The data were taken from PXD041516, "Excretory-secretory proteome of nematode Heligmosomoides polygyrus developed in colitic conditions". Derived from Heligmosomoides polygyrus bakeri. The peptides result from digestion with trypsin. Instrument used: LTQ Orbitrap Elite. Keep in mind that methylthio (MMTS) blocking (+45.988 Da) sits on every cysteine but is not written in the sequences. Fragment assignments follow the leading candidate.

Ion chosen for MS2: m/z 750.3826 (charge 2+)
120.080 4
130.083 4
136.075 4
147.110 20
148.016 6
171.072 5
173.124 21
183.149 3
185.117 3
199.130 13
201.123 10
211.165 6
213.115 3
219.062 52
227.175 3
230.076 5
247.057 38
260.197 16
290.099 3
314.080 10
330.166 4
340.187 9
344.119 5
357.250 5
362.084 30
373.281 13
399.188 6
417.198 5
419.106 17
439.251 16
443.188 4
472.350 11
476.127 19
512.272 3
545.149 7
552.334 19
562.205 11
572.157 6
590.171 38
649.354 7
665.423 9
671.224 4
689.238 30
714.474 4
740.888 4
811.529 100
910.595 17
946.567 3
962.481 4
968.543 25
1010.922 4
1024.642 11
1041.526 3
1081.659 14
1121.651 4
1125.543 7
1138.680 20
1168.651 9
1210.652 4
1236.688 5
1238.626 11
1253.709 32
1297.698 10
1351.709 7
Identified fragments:
219.062 a2
227.175 LI internal
230.076 DGG internal
247.057 b2
260.197 y2
340.187 PLE internal
344.119 DGGN internal
362.084 b3
373.281 y3
419.106 b4
472.350 y4
476.127 b5
572.157 b6-H2O
590.171 b6
665.423 PLEVLI internal
671.224 b7-H2O
689.238 b7
714.474 y6
811.529 y7
910.595 y8
1024.642 y9
1081.659 y10
1121.651 y11-NH3
1138.680 y11
1236.688 y12-NH3
1253.709 y12
Call: (+26)-CADGGNVPLEVLIK, 90%
Calculated monoisotopic mass: 1498.7524 Da
Matched intensity: 64%
Bonds covered: 10 of 13
Protein: INVERT_DEFENSINS domain-containing protein (HPBE_LOCUS18843, A0A183GA34)
Location: 70-83
Species: Heligmosomoides polygyrus
Measured neutral mass: 1498.751 Da